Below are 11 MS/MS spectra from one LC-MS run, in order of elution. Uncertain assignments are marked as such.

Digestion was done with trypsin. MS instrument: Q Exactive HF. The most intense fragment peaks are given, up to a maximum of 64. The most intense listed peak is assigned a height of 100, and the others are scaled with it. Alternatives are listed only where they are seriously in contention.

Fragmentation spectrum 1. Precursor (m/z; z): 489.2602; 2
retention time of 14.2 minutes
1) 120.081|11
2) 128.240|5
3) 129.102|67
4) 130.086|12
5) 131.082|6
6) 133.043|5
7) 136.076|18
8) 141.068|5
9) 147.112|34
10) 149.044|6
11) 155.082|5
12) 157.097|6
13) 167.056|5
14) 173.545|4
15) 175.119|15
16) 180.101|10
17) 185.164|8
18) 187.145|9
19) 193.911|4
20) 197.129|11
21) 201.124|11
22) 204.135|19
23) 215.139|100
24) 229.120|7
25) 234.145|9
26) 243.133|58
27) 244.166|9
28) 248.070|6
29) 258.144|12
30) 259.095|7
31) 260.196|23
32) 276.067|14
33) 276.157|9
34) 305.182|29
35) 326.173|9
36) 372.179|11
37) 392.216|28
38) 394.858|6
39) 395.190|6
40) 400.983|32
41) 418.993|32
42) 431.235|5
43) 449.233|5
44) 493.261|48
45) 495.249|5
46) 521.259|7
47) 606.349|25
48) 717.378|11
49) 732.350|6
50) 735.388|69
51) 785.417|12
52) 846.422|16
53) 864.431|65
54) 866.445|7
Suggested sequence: unidentified

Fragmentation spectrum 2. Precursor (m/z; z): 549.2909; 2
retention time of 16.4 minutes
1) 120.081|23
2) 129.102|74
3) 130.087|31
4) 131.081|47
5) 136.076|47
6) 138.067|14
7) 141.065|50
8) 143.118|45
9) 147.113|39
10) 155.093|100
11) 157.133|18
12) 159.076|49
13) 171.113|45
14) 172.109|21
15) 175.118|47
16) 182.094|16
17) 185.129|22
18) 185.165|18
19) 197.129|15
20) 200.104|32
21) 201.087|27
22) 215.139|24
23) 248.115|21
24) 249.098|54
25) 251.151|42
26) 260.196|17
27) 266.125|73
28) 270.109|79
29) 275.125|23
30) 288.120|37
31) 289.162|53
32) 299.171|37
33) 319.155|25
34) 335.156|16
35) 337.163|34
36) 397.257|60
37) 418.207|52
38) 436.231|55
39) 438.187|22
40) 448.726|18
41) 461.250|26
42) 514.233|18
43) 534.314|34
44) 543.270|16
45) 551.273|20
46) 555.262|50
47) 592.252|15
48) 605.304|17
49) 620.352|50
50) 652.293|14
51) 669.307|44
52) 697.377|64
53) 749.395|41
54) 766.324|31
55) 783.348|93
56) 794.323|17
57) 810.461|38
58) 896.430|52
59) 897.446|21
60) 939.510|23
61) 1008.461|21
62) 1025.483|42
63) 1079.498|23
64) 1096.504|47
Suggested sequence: GTEIYHHLK
Conf.: very high, 99%
Also possible: -
Mods: none
Calculated monoisotopic mass: 1096.5665 Da
Cleavages seen: 7 of 8
Fragment matches: y1-H2O = 129.102, y1-NH3 = 130.087, a2 = 131.081, imm. Y = 136.076, b2-H2O = 141.065, y1 = 147.113, b2 = 159.076, y2 = 260.196, b3-H2O = 270.109, b3 = 288.120, y3 = 397.257, internal-YHH = 438.187, y7-H2O²⁺ = 461.250, y4 = 534.314, internal-IYHH = 551.273, y5 = 697.377, y6 = 810.461, y7 = 939.510

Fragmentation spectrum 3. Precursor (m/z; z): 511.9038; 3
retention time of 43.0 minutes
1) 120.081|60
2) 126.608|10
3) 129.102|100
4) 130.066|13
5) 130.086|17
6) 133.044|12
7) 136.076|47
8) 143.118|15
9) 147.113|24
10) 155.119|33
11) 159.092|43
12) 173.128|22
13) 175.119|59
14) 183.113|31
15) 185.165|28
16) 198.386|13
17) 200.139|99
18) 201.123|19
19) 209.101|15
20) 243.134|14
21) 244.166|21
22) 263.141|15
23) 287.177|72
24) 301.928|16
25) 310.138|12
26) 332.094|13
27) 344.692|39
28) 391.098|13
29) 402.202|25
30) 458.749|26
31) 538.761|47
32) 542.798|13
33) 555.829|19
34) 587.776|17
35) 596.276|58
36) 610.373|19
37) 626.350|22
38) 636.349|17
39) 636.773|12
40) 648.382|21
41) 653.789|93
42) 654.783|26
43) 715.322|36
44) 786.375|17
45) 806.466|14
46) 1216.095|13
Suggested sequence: no peptide assigned

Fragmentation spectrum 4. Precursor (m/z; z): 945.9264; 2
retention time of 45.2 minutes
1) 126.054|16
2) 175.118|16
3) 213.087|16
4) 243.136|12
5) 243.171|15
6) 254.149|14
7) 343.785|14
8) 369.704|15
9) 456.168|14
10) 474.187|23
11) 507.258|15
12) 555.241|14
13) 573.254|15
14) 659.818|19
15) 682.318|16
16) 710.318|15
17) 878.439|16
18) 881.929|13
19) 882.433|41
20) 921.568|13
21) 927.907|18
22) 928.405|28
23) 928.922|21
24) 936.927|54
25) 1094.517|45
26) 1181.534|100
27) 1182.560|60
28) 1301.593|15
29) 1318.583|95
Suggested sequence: no confident match

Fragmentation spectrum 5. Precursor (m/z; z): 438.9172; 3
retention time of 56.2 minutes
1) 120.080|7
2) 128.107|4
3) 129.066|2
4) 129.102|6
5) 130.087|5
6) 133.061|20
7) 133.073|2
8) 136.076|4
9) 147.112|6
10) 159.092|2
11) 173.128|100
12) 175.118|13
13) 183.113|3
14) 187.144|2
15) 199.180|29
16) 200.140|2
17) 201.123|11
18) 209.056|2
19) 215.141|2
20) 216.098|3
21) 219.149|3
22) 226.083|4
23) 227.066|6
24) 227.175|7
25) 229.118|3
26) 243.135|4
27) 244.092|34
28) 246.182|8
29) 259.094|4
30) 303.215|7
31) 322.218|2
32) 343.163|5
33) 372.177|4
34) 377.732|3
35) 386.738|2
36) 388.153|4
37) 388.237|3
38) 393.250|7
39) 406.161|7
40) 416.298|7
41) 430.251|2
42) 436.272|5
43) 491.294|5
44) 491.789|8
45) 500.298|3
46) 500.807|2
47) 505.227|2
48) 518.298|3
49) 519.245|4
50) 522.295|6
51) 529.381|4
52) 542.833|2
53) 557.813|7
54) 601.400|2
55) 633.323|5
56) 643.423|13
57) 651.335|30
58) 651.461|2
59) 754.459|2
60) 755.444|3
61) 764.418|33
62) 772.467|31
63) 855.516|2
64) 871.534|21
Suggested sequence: SIDQVENLIKR
Conf.: very high, 99%
Also possible: -
Mods: none
Calculated monoisotopic mass: 1313.7303 Da
Cleavages seen: 9 of 10
Fragment matches: a2 = 173.128, y1 = 175.118, b2-H2O = 183.113, internal-LI-CO = 199.180, y3-NH3²⁺ = 200.140, b2 = 201.123, internal-DQ-CO = 216.098, internal-LI = 227.175, internal-ID = 229.118, internal-DQ = 244.092, y2 = 303.215, y5²⁺ = 322.218, internal-DQV = 343.163, y6-H2O²⁺ = 377.732, y6²⁺ = 386.738, y3 = 416.298, y7²⁺ = 436.272, y8-H2O²⁺ = 491.294, y8-NH3²⁺ = 491.789, y8²⁺ = 500.298, y4 = 529.381, y9²⁺ = 557.813, y5 = 643.423, y6-H2O = 754.459, y6-NH3 = 755.444, y6 = 772.467, y7 = 871.534

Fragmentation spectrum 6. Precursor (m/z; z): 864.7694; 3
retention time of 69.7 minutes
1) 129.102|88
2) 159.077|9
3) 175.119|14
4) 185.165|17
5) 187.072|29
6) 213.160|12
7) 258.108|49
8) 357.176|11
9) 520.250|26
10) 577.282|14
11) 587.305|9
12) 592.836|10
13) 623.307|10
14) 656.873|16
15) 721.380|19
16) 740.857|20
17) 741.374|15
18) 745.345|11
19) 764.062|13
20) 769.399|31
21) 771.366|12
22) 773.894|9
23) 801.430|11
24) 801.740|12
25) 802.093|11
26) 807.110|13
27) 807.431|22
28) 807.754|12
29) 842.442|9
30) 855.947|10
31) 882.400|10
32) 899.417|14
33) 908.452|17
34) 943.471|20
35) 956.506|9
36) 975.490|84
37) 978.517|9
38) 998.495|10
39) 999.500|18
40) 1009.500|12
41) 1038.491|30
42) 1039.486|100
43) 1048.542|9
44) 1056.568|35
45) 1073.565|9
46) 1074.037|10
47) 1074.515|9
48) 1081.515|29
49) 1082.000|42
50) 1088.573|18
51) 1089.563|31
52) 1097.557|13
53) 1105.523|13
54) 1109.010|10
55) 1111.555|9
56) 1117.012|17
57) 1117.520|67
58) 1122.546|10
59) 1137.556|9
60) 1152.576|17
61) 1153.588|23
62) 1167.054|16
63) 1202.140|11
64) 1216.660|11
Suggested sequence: LVAAATHSLC[Carbamidomethyl]EAANALVQGHATEEK with an M+1 precursor
Conf.: high, 90%
Also possible: -
Mods: carbamidomethylation on C10
Calculated monoisotopic mass: 2590.2809 Da
Cleavages seen: 7 of 24
Fragment matches: y1-H2O = 129.102, a2 = 185.165, b2 = 213.160, y5 = 577.282, b15²⁺ = 740.857, y7 = 771.366, y8-NH3 = 882.400, y8 = 899.417, y9 = 998.495, b20-NH3²⁺ = 999.500, y20-H2O²⁺ = 1074.515, y10 = 1111.555, b11 = 1153.588

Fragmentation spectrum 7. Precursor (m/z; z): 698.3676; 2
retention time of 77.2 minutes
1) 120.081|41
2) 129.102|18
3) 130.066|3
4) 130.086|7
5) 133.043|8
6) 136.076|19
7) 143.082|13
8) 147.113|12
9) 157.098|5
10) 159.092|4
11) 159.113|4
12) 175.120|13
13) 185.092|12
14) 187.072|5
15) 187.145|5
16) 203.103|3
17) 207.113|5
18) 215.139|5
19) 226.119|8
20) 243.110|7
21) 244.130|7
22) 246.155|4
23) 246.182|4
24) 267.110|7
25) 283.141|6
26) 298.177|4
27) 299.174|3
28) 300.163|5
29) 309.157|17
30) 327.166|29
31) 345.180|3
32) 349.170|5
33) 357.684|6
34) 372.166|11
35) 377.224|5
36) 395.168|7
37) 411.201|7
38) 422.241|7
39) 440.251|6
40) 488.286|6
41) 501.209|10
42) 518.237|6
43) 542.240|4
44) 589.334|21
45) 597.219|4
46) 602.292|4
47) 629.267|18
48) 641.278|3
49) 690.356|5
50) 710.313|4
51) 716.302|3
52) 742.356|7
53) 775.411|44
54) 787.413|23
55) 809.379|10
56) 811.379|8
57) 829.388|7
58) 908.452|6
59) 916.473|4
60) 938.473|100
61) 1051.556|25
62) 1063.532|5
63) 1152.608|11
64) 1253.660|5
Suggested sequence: unknown

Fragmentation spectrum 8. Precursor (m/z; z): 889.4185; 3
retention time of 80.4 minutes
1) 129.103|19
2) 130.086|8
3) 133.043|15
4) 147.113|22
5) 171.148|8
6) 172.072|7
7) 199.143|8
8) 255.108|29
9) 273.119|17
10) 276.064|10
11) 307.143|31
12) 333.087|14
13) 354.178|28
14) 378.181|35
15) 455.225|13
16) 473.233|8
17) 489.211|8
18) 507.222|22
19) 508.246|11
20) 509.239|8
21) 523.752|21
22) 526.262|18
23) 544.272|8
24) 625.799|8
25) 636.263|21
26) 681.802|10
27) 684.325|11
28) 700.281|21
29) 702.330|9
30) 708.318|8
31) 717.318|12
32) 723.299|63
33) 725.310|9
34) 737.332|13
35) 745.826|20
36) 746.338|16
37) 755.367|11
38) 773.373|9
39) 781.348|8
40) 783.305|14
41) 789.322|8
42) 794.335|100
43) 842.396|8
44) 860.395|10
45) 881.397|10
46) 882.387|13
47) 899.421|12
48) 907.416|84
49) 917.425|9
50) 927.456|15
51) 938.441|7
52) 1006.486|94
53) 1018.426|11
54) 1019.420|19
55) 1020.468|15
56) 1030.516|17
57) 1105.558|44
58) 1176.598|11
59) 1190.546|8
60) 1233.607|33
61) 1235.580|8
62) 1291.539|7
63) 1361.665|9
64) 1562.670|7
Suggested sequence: not identified

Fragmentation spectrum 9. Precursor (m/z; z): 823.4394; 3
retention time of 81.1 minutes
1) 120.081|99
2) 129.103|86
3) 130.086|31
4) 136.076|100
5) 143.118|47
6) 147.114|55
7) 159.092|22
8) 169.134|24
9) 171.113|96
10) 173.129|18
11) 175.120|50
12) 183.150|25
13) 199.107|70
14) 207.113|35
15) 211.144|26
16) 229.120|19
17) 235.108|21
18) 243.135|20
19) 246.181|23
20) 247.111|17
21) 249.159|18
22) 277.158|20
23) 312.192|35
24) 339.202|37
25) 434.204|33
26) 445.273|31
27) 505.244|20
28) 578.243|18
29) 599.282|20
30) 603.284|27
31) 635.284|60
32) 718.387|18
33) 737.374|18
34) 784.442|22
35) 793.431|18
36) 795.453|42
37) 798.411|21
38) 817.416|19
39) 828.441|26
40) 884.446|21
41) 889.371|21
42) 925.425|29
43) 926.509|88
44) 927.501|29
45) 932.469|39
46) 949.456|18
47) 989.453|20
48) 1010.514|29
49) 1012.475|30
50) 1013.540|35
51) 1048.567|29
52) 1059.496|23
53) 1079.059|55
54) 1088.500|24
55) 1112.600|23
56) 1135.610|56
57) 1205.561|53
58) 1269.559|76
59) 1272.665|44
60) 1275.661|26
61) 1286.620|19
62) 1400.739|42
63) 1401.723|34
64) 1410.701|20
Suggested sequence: VPLSSMPVAAIQHSSFLQQAQVK with an M+2 precursor
Conf.: high, 90%
Also possible: -
Mods: none
Calculated monoisotopic mass: 2465.3101 Da
Cleavages seen: 10 of 22
Fragment matches: imm. F = 120.081, y1-H2O = 129.103, y1-NH3 = 130.086, y1 = 147.114, a2 = 169.134, y2 = 246.181, internal-PVAA = 339.202, y4 = 445.273, b8-H2O = 793.431, y15²⁺ = 828.441, y17²⁺ = 926.509, y9 = 1048.567, y20²⁺ = 1079.059, y10 = 1135.610, y11 = 1272.665, y12 = 1400.739, b14-NH3 = 1401.723

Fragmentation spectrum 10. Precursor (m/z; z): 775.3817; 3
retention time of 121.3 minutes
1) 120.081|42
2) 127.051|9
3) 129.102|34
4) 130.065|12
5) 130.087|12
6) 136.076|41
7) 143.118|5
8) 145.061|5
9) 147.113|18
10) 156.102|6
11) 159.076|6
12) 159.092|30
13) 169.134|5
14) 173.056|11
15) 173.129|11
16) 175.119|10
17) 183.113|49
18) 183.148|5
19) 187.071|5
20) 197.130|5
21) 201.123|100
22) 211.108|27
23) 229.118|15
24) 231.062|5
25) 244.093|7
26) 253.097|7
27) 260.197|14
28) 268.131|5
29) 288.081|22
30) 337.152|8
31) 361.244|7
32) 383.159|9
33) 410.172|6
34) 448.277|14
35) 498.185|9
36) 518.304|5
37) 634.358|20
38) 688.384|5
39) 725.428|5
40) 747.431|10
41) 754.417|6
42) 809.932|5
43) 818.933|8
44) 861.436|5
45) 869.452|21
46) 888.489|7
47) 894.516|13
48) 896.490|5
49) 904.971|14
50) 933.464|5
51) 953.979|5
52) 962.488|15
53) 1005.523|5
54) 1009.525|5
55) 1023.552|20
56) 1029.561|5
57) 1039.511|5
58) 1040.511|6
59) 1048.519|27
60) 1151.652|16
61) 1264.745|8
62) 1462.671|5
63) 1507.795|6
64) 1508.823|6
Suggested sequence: EVGDDATEEQLKEFIW[Oxidation]GTLK
Conf.: moderate, 70%
Also possible: something else, very low, 30%
Fragment matches: imm. F = 120.081, y1-H2O = 129.102, y1-NH3 = 130.087, internal-GD-CO = 145.061, y1 = 147.113, internal-GT = 159.076, imm. W = 159.092, internal-GD = 173.056, internal-DA = 187.071, a2 = 201.123, b2-H2O = 211.108, b2 = 229.118, internal-DD = 231.062, y2 = 260.197, b3-H2O = 268.131, internal-GDD = 288.081, y3 = 361.244, b4-H2O = 383.159, b5-H2O = 498.185, y12²⁺ = 754.417, y13-H2O²⁺ = 809.932, y13²⁺ = 818.933, y14²⁺ = 869.452, y15²⁺ = 904.971, y16-NH3²⁺ = 953.979, y16²⁺ = 962.488, y8 = 1009.525, y18-H2O²⁺ = 1039.511, y18²⁺ = 1048.519, y12 = 1507.795

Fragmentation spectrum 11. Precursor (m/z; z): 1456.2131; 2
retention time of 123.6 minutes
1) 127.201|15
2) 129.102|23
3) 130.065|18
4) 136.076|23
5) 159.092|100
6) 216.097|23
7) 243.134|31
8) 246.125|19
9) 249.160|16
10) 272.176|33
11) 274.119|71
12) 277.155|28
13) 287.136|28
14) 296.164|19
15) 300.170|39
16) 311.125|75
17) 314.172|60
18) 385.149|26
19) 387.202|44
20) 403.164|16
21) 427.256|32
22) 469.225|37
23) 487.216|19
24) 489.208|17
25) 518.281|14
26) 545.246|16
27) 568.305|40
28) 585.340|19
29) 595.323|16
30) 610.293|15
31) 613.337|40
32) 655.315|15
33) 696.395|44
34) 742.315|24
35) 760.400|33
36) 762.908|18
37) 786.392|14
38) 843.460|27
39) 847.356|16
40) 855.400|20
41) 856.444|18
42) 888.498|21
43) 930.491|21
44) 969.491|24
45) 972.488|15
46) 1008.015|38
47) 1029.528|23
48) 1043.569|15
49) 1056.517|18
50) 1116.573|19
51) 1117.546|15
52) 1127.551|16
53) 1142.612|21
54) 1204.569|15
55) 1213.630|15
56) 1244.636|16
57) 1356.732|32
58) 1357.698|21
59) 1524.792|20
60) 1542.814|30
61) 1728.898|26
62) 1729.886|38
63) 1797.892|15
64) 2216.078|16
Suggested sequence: EIALWFKSEELVSWTQGSHAWIYE with an M+2 precursor
Conf.: high, 85%
Also possible: something else, very low, 15%
Mods: none
Calculated monoisotopic mass: 2908.4072 Da
Cleavages seen: 8 of 23
Fragment matches: imm. Y = 136.076, imm. W = 159.092, b2 = 243.134, internal-TQG = 287.136, b3-H2O = 296.164, y2 = 311.125, b3 = 314.172, b4 = 427.256, internal-ALWF = 518.281, a5 = 585.340, b5-H2O = 595.323, y4 = 610.293, b5 = 613.337, b6 = 760.400, b7 = 888.498